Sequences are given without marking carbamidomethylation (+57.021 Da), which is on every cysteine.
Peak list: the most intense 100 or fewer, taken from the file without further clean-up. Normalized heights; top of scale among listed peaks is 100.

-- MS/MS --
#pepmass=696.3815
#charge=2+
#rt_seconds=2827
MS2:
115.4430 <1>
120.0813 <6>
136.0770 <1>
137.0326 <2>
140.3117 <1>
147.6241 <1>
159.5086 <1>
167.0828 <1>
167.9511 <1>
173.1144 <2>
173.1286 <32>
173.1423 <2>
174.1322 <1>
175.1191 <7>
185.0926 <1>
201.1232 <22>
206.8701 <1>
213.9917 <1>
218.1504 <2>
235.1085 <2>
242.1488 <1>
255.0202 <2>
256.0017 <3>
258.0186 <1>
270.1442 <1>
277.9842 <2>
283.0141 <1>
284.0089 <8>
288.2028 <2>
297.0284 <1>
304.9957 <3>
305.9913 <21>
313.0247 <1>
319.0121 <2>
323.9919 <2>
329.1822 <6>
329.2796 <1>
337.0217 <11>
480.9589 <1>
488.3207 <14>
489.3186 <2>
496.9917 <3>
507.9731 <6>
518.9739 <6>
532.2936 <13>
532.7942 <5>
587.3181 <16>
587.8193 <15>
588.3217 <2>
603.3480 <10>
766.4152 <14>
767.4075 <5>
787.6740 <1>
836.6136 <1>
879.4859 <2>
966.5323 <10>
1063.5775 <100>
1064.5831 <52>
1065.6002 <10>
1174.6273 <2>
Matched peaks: [(1063.5775, "y9"), (1064.5831, "y9 M+1"), (173.1286, "a2"), (201.1232, "b2"), (587.3181, "y10-H2O^2"), (587.8193, "y10-H2O^2 M+1"), (488.3207, "y4"), (766.4152, "y6"), (532.2936, "y9^2"), (966.5323, "y8"), (603.3480, "y5"), (175.1191, "y1"), (329.1822, "b3"), (532.7942, "y9^2 M+1"), (879.4859, "y7"), (288.2028, "y2"), (588.3217, "y10-H2O^2 M+2"), (242.1488, "LQ internal"), (136.0770, "immonium Y"), (174.1322, "a2 M+1"), (167.0828, "PS-H2O internal"), (185.0926, "PS internal")]
Proposed peptide: SLQPSLYDSIIR
Match confidence: 99%
PTMs: none | Molecular formula: C62H102N16O20 | Calculated monoisotopic mass: 1390.7456 Da | Matched intensity: 73% | Bonds covered: 9 of 11 | Protein: Chloride channel protein 2 (CLCN2, P51788) | Protein positions: 547-558 | Organism: Homo sapiens | Residues whose order the peaks leave open: S1-L2, S9-I10

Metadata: Species sampled: Homo sapiens. Acquired with HCD fragmentation.